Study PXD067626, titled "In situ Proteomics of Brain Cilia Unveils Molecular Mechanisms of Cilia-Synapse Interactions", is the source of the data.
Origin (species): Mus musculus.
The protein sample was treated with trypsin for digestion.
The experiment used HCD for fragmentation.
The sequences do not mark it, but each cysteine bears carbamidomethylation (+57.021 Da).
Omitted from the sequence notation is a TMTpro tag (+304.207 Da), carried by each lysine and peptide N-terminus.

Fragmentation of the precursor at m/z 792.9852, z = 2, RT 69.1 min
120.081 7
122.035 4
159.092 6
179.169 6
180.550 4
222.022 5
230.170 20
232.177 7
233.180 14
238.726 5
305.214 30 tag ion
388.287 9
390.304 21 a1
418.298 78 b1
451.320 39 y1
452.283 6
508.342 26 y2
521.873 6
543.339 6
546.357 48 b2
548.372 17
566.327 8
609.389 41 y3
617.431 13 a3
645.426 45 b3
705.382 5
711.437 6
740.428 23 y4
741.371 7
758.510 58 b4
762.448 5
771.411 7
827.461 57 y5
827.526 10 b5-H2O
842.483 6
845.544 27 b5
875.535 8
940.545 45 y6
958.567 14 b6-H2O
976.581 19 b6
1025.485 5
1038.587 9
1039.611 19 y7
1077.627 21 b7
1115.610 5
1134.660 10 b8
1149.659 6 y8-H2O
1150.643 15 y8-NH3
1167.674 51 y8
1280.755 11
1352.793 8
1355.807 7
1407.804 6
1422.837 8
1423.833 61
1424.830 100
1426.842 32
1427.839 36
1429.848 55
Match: IQVLSMTGK
Estimated confidence: secure, 99%
Mods: only the fixed ones | Elemental formula: C58[13C]14H127N13[15N]4O19S | Calculated monoisotopic mass: 1583.9566 Da | Matched intensity: 58% | Bonds covered: 8 of 8 | Precursor neutral mass: 1583.956 Da